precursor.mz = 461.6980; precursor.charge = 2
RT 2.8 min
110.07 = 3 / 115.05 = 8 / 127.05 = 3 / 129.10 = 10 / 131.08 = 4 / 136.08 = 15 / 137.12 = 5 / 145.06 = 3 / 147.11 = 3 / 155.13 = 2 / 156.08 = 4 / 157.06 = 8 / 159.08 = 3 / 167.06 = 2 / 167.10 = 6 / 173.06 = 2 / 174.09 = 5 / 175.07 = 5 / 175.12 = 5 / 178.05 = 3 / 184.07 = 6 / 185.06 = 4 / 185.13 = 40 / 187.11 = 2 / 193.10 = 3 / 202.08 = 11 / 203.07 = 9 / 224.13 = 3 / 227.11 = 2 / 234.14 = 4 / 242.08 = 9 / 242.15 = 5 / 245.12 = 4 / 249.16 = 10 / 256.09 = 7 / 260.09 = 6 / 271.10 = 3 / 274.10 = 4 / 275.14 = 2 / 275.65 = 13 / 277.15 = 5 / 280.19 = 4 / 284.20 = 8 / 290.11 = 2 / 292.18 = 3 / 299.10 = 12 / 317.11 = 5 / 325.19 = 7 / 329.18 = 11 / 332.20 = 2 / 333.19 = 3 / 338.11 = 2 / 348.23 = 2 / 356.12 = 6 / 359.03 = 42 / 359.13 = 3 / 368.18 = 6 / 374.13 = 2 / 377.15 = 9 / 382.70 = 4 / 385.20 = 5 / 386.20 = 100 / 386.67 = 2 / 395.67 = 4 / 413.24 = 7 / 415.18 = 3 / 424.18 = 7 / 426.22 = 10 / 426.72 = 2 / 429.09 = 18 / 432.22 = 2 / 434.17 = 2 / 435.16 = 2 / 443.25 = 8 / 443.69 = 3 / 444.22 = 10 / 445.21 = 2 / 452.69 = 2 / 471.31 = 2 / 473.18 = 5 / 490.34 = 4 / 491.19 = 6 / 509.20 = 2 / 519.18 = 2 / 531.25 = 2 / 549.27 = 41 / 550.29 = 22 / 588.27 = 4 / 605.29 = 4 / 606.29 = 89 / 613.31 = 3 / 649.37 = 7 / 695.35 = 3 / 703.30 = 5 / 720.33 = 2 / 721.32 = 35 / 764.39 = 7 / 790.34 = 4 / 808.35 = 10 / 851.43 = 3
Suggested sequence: GGSDGYGSGR[Label:13C(6)15N(4)]
Confidence: very high, 99%
Chemical formula: C29[13C]6H53N9[15N]4O16 | Calculated mass: 921.3816 Da | Backbone bonds with an ion: 8 of 9 | Protein match: Heterogeneous nuclear ribonucleoproteins A2/B1 (HNRNPA2B1, P22626) | Organism: Homo sapiens | Observed mass: 921.381 Da
Peak assignments:
- 115.05: b2
- 127.05: internal-GS-18
- 136.08: Y immonium
- 145.06: internal-GS
- 173.06: internal-DG
- 174.09: a3
- 175.07: internal-SD-28
- 184.07: b3-18
- 185.06: internal-SD-18
- 185.13: y1
- 202.08: b3
- 203.07: internal-SD
- 242.08: internal-GSD-18
- 242.15: y2
- 260.09: internal-GSD
- 275.14: y5(2+)
- 299.10: b4-18
- 317.11: b4
- 329.18: y3
- 356.12: b5-18
- 374.13: b5
- 386.20: y4
- 395.67: y8-18(2+)
- 424.18: y9-18(2+)
- 452.69: p-18(2+)
- 519.18: b6-18
- 549.27: y5
- 606.29: y6
- 703.30: y7-18
- 721.32: y7
- 790.34: y8-18
- 808.35: y8

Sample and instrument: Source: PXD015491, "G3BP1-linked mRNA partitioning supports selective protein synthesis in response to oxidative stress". Organism(s): Homo sapiens. Experimental condition: strain: PC-3; material: cells; extract: streptavidin pull-down of APEX-biotinylated proteins; silac mix: light empty-vector APEX control and heavy APEX-G3BP1. Enzyme: trypsin. Fragmentation: HCD; instrument: Orbitrap Fusion Lumos.